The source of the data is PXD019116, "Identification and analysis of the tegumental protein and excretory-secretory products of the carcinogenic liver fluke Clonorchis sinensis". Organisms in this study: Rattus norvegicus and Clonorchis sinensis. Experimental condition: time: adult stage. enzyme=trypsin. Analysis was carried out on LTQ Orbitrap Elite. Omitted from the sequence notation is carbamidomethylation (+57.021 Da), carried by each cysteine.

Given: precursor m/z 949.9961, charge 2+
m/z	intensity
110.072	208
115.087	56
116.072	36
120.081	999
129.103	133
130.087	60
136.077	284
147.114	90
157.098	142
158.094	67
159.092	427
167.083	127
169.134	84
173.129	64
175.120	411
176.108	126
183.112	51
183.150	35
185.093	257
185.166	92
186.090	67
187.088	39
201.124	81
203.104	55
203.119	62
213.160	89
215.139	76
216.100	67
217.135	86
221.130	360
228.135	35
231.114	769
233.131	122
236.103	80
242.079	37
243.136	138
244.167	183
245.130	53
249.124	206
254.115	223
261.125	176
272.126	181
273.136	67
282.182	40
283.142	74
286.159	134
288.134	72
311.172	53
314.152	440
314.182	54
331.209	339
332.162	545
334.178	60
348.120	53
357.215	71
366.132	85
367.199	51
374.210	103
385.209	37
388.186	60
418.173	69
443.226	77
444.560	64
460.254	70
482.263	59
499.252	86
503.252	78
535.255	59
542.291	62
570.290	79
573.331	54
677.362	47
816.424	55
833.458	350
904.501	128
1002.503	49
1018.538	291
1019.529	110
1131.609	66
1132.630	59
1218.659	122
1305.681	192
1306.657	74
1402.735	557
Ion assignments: 175.12 = y1, 331.21 = y3, 460.25 = y4, 573.33 = y5, 833.46 = y7, 904.50 = y8, 1018.54 = y9, 1131.61 = y10, 1218.66 = y11, 1305.68 = y12, 1402.74 = y13, 249.12 = b2, 158.09 = y1-NH3, 314.18 = y3-NH3, 443.23 = y4-NH3, 816.42 = y7-NH3, 231.11 = b2-H2O, 332.16 = b3-H2O, 221.13 = a2, 129.10 = internal-GV-CO, 157.10 = internal-GV, 167.08 = internal-PS-H2O, 173.13 = internal-SI-CO, 183.11 = internal-SI-H2O, 185.09 = internal-PS, 186.09 = internal-NA, 201.12 = internal-SI, 203.10 = internal-TT, 215.14 = internal-IE-CO, 217.14 = internal-FP-CO, 228.14 = internal-IN, 233.13 = internal-PY-CO, 243.14 = internal-IE, 245.13 = internal-FP, 254.12 = internal-PSS-H2O, 261.13 = internal-PY, 272.13 = internal-PSS, 283.14 = internal-NAP, 374.21 = internal-PYI, 385.21 = internal-PSSI, 499.25 = internal-PSSIN, 503.25 = internal-PYIE, 570.29 = internal-PSSINA, 120.08 = F immonium, 136.08 = Y immonium
Candidate: FTTFPSSINAPYIEGVR
Reliability: secure
PTMs: none | Calculated monoisotopic mass: 1897.9574 Da | Precursor error: +10.6 ppm | Intensity explained: 70% | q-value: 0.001 | Observed mass: 1897.978 Da | Termini: one end was not made by the enzyme